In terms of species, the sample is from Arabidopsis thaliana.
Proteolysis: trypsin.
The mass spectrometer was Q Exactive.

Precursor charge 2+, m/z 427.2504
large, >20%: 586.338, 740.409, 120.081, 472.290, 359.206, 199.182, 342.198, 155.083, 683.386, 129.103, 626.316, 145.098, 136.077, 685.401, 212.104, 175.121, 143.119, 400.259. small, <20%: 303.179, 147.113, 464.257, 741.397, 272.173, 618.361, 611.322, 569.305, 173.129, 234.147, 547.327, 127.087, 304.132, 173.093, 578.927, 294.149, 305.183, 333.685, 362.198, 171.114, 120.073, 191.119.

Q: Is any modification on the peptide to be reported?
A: Nope.

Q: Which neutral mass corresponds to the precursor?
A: 852.486 Da, obtained as 2 × (m/z − 1.00728).

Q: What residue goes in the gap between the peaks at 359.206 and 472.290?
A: Gap 113.084: leucine or isoleucine (L/I), residue mass 113.084.

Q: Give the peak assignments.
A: 127.087 is internal GP-CO, 143.119 is a2+, 155.083 is internal GP, 171.114 is b2+, 175.121 is y1+, 212.104 is internal PN, 272.173 is y2+, 333.685 is y6-NH3++, 342.198 is y6++, 359.206 is y3+, 362.198 is y7-NH3++, 472.290 is y4+, 569.305 is y5-NH3+, 586.338 is y5+, 683.386 is y6+, 740.409 is y7+

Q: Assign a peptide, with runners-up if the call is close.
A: LGPNLSPR
Match probability: 0.99

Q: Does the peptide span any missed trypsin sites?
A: No, none.